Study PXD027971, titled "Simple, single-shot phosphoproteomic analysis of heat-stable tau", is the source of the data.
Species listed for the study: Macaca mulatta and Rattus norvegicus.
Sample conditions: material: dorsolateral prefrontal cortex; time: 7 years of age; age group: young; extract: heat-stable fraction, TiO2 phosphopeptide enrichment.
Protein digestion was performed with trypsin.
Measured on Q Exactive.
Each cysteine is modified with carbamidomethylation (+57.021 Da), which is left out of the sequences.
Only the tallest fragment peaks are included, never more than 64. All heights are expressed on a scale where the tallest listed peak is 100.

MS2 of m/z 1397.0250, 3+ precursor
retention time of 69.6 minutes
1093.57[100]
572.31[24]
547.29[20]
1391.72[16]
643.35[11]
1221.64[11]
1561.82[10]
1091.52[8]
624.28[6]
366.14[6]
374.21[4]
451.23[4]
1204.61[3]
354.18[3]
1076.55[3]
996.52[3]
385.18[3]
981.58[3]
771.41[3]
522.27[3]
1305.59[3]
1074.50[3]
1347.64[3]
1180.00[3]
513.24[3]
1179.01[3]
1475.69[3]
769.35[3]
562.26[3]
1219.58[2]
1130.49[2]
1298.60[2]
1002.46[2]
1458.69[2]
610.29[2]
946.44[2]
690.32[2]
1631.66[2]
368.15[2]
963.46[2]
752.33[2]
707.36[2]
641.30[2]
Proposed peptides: {"QPQPQQQQQQQQQQQQQQQQQGLGLQPPQQAPTQAR": 0.90}
PTMs: none
Monoisotopic mass: 4188.0557 Da
Backbone bonds with an ion: 15 of 35
From protein: Bassoon presynaptic cytomatrix protein (BSN, F7G7A7)
Observed mass: 4188.053 Da
Fragment annotation: 354.18 -> b3; 385.18 -> int QQQ; 451.23 -> b4; 513.24 -> int QQQQ; 522.27 -> int PPQQA; 547.29 -> y10²⁺; 562.26 -> b5-NH3; 572.31 -> y5; 610.29 -> int PQQQQ; 643.35 -> y6; 690.32 -> b6-NH3; 771.41 -> y7; 946.44 -> b8-NH3; 963.46 -> b8; 996.52 -> y9; 1074.50 -> b9-NH3; 1076.55 -> y10-NH3; 1091.52 -> b9; 1093.57 -> y10; 1204.61 -> y11-NH3; 1219.58 -> b10; 1221.64 -> y11; 1347.64 -> b11; 1391.72 -> y13; 1475.69 -> b12; 1561.82 -> y15